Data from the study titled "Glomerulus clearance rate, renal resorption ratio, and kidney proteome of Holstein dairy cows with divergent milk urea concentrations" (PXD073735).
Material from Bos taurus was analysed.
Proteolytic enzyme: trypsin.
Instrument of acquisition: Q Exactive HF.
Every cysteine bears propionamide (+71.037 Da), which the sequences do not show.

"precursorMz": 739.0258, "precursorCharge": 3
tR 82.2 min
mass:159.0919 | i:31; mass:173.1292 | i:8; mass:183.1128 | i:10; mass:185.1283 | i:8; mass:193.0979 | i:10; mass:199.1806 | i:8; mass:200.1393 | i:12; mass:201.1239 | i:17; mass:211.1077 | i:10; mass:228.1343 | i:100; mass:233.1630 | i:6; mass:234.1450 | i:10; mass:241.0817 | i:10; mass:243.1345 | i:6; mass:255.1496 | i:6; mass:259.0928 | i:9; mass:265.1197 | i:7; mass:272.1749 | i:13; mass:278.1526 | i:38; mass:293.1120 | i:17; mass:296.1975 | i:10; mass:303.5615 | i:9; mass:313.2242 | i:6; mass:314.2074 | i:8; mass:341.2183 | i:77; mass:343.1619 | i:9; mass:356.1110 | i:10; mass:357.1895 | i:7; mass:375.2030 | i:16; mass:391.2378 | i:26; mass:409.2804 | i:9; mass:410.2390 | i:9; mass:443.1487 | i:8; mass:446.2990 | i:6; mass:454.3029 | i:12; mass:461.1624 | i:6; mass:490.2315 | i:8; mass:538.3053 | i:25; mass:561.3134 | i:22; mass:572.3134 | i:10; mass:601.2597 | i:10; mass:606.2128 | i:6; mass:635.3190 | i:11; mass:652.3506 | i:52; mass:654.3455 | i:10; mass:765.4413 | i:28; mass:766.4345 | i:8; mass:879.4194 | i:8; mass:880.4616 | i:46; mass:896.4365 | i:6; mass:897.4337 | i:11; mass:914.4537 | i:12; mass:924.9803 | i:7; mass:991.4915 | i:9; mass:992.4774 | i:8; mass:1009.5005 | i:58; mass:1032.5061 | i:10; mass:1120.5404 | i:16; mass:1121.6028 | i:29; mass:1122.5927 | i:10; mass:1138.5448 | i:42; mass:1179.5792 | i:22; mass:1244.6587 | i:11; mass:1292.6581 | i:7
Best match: INLLSSGDGGYEEDINFLMK, 99%
Modifications: none; Elemental formula: C97H151N23O34S; Cleavages seen: 11 of 19; Species: Bos taurus; Precursor neutral mass: 2214.056 Da
Annotated peaks:
173.1292 int. LS-CO
183.1128 int. LS-H2O
200.1393 a2
201.1239 int. LS
211.1077 b2-NH3
228.1343 b2
241.0817 int. EE-H2O
259.0928 int. EE
265.1197 int. YE-CO
278.1526 y2
293.1120 int. YE
296.1975 int. LLS-H2O
313.2242 a3
314.2074 int. LLS
341.2183 b3
343.1619 int. DIN
375.2030 int. INF
391.2378 y3
454.3029 b4
490.2315 int. DINF
538.3053 y4
635.3190 y5-NH3
652.3506 y5
880.4616 y7
897.4337 b10-NH3
914.4537 b10
991.4915 y8-H2O
992.4774 y8-NH3
1009.5005 y8
1120.5404 y9-H2O
1138.5448 y9